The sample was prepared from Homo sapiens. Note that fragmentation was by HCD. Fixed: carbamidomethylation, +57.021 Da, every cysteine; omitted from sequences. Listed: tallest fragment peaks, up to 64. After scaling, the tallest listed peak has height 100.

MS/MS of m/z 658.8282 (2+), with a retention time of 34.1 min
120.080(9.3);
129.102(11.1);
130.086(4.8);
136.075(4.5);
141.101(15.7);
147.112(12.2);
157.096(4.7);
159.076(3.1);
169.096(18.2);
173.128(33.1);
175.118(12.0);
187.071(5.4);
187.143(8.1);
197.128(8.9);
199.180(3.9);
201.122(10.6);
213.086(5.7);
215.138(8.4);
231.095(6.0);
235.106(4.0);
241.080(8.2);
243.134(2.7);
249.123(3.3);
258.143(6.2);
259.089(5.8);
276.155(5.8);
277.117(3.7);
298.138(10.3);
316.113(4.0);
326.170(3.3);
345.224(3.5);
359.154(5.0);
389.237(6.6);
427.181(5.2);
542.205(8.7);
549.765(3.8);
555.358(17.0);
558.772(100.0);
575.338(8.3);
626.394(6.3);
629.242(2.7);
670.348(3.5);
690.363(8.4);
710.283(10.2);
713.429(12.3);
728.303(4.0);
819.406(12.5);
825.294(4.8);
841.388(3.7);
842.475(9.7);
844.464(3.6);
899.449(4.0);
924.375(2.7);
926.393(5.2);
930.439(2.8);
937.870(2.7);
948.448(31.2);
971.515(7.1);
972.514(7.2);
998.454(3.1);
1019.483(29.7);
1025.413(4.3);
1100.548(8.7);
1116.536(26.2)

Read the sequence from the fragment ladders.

Since the precursor at m/z 658.8282 has charge 2+, its neutral mass is 1315.642 Da.

y fragments, read from the C-terminus, starting with one water and one proton (19.018):
y1 147.112: +128.094 = K
y2 276.155: +129.043 = E
y3 389.237: +113.082 = L/I
y5 575.338: +186.101 = possibly S + V (order not shown)
y6 690.363: +115.025 = D
y7 819.406: +129.043 = E
y8 948.448: +129.042 = E
y9 1019.483: +71.035 = A
y10 1116.536: +97.053 = P
Gap between the last y ion and the whole peptide (MH+): 200.11 = possibly L/I + S, or T + V (order not shown)

From these steps alone: (200.11 Da)PAEED(186.101 Da)LEK. Read L as L or I.

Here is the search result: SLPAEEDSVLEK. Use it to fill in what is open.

SL accounts for the 200.11 gap (calc. 200.116).
SV accounts for the 186.101 gap (calc. 186.100).
Peptide mass: 1315.651 Da (calculated).

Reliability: 0.99
Annotation:
  129.102 y1-H2O
  130.086 y1-NH3
  141.101 internal PA-CO
  147.112 y1
  169.096 internal PA
  173.128 a2
  201.122 b2
  215.138 internal LE-CO
  231.095 internal EE-CO
  241.080 internal EE-H2O
  243.134 internal LE
  258.143 y2-H2O
  259.089 internal EE
  276.155 y2
  298.138 internal PAE
  389.237 y3
  427.181 internal PAEE
  542.205 internal PAEED
  549.765 y10-H2O²⁺
  558.772 y10²⁺
  575.338 y5
  629.242 internal PAEEDS
  690.363 y6
  819.406 y7
  930.439 y8-H2O
  948.448 y8
  1019.483 y9
  1116.536 y10